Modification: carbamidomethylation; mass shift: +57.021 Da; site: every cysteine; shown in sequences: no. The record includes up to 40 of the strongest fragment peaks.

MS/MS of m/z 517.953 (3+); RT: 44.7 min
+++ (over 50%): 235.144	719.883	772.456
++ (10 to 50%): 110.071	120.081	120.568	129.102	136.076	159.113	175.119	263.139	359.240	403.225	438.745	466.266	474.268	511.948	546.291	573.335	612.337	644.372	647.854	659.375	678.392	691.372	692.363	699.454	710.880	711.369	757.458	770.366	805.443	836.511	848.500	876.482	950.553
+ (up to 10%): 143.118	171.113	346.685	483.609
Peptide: IGSACLNHGLQILR (confidence 0.99)
Modified residues: only the fixed ones
Molecular formula: C66H114N22O19S
Share of listed intensity explained: 34%
Bonds covered: 8 of 13
Peak annotations:
110.07	imm. H
143.12	a2
171.11	b2
175.12	y1
511.95	parent-H2O+++
612.34	y10++
647.85	y11++
691.37	y12++
699.45	y6
710.88	y13-H2O++
711.37	y13-NH3++
719.88	y13++
836.51	y7
950.55	y8

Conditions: The peptides result from digestion with trypsin. The experiment used Orbitrap Ascend as its mass spectrometer.